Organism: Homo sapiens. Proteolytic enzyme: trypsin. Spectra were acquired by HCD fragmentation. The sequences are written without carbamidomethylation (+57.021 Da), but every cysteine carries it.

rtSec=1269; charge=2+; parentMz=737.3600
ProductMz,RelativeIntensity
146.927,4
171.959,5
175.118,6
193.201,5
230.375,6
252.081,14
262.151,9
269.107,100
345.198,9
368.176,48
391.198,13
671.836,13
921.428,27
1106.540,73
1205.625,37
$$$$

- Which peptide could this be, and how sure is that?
  MHVGKNTVTDESR [very high]

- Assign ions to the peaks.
  175.118,y1
262.151,y2
391.198,y3
921.428,y8
1106.540,y10
1205.625,y11
671.836,y12(2+)
269.107,b2
368.176,b3

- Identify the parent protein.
  Intraflagellar transport protein 70A (IFT70A, Q86WT1), residues 639 to 651.

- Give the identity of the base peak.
  m/z 269.107 = b2; the first 2 residues (MH), charge 1+.

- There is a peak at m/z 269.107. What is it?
  m/z 269.107 = b2; the first 2 residues (MH), charge 1+.

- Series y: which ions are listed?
  y1, y2, y3, y8, y10, y11 and y12.